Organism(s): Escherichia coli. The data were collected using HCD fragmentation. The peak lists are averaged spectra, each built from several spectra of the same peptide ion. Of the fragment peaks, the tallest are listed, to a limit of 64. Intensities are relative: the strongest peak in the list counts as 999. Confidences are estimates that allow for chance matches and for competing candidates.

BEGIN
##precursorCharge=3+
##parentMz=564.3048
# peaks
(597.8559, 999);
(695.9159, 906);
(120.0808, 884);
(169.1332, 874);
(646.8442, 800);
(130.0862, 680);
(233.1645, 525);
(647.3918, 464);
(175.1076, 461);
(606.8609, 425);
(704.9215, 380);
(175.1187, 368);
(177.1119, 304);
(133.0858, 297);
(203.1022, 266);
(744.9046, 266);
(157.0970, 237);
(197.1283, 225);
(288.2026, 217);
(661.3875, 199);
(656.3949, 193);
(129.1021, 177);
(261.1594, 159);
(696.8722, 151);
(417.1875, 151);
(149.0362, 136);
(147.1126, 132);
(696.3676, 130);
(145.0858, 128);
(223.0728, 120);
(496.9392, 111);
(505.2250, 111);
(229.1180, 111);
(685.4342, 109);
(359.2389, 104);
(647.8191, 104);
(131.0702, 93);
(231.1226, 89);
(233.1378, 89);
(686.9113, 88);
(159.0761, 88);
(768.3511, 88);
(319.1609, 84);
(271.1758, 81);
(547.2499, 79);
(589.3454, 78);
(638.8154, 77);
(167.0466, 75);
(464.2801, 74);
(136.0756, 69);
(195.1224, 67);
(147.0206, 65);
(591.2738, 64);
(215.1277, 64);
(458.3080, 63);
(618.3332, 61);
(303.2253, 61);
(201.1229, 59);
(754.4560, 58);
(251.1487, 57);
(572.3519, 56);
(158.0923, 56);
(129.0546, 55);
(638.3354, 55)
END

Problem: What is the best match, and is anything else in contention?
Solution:
1. TTPVGGGIRS(+79.97)LNVALR | high

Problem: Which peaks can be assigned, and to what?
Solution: 175.12 = y1 +R, 288.20 = y2 +L, 359.24 = y3 +A, 458.31 = y4 +V, 572.35 = y5 +N, 685.43 = y6 +L, 618.33 = y11^2, 646.84 = y12^2 +G, 744.90 = y14^2 +PV, 496.94 = y14^3, 203.10 = b2 +TT, 158.09 = y1-17, 271.18 = y2-17, 754.46 = y7-98, 597.86 = y12-98^2, 638.34 = y12-17^2, 647.39 = y13-98^2, 695.92 = y14-98^2, 175.11 = a2